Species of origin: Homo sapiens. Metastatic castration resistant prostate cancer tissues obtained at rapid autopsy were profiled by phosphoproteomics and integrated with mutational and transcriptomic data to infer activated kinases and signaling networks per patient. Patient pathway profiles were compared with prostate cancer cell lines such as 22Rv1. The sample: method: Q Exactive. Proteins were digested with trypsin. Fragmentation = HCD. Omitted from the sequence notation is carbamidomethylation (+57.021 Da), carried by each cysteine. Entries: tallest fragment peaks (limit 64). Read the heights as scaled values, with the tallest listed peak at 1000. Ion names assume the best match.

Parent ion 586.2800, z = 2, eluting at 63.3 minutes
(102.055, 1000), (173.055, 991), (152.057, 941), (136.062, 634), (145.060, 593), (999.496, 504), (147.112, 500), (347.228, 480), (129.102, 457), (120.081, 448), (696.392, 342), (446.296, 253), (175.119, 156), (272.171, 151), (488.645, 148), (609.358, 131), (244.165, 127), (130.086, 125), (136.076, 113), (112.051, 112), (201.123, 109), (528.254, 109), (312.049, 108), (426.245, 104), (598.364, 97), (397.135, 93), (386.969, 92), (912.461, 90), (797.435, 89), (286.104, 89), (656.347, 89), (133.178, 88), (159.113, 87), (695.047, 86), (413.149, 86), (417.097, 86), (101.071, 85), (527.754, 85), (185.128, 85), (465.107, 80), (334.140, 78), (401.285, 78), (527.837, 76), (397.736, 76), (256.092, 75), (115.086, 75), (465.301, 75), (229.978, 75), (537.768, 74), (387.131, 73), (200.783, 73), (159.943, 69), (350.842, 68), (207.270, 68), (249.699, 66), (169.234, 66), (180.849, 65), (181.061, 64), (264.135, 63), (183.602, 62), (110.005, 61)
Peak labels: 102.055 (E immonium), 129.102 (y1-18), 130.086 (y1-17), 136.076 (Y immonium), 145.060 (a1), 147.112 (y1), 173.055 (b1), 347.228 (y3), 446.296 (y4), 609.358 (y5), 696.392 (y6), 797.435 (y7), 912.461 (y8), 999.496 (y9)
Best candidate: (+43.01)-ESDTSYVSLK
Match confidence: near certain, 99%
Competing matches: -
PTMs: carbamylation on the N-terminus; Monoisotopic mass: 1170.5404 Da; Bonds covered: 8 of 9; Species: Homo sapiens; Order not fixed by the main ion series: S8-L9